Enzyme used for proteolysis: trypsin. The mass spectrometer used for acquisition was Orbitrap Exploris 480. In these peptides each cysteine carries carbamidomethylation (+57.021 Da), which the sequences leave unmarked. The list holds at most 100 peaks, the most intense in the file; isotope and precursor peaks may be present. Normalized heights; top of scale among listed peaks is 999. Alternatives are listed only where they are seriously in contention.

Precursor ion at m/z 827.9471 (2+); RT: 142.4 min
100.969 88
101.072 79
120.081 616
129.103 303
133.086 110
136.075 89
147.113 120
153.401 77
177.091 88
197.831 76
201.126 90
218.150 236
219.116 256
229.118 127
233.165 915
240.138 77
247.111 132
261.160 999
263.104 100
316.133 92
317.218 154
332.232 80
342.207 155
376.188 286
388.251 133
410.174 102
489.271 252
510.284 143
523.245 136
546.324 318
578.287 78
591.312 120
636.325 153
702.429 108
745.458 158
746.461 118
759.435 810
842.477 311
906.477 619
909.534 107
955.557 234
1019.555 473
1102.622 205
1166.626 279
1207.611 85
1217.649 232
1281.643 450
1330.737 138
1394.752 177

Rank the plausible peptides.
FLIDFLM[+15.9949]GGVSAAVAK
Confidence: 99%

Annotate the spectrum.
immonium F: 120.08
y1-H2O: 129.10
y1: 147.11
y2-NH3: 201.13
y2: 218.15
internal ID: 229.12
a2: 233.17
b2: 261.16
internal DF: 263.10
y3: 317.22
internal IDF: 376.19
y4: 388.25
b4: 489.27
y11++: 510.28
y6: 546.32
y9: 759.44
y10-CH4SO: 842.48
y10: 906.48
y11-CH4SO: 955.56
y11: 1019.56
y12-CH4SO: 1102.62
y12: 1166.63
y13-CH4SO: 1217.65
y13: 1281.64
y14-CH4SO: 1330.74

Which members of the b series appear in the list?
b2 and b4.

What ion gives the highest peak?
For m/z 261.160, the assignment is b2: the first 2 residues (FL), charge 1+.